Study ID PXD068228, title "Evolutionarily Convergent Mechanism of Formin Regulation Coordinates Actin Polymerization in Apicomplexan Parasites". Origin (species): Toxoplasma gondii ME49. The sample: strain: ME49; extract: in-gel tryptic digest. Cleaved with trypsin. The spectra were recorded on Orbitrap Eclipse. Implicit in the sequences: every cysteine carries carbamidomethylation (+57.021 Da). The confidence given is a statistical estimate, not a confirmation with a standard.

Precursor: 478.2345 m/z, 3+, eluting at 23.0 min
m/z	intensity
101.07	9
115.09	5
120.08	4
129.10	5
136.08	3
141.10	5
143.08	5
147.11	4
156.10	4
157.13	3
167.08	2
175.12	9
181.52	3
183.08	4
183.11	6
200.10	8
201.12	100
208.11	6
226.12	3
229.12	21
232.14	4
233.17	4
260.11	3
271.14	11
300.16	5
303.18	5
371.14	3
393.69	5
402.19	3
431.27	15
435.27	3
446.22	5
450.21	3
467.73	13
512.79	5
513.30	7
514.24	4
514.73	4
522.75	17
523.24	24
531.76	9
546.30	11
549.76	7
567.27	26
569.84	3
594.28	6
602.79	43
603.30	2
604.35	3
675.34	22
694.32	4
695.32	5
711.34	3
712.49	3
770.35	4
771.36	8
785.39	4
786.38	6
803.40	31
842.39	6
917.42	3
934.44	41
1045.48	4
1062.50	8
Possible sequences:
  DLAAQMQEDKQR - 99%
Modifications: none
Elemental formula: C57H97N19O22S
Precursor mass error: +2.8 ppm
Backbone bonds with an ion: 10 of 11
Species: Toxoplasma gondii
Precursor neutral mass: 1431.682 Da
Interpreted peaks: [(201.12, "a2"), (602.79, "y10++"), (934.44, "y7"), (803.40, "y6"), (567.27, "y9++"), (523.24, "y8-NH3++"), (675.34, "y5"), (229.12, "b2"), (522.75, "y8-H2O++"), (431.27, "y3"), (467.73, "y7++"), (271.14, "internal AAQ"), (546.30, "y4"), (101.07, "Imm-Q"), (175.12, "y1"), (531.76, "y8++"), (200.10, "internal AQ"), (1062.50, "y8"), (786.38, "y6-NH3"), (594.28, "y10-NH3++"), (115.09, "internal AA-CO"), (303.18, "y2"), (393.69, "y6-NH3++"), (300.16, "b3"), (143.08, "internal AA"), (785.39, "y6-H2O"), (1045.48, "y8-NH3"), (917.42, "y7-NH3"), (260.11, "internal QM")]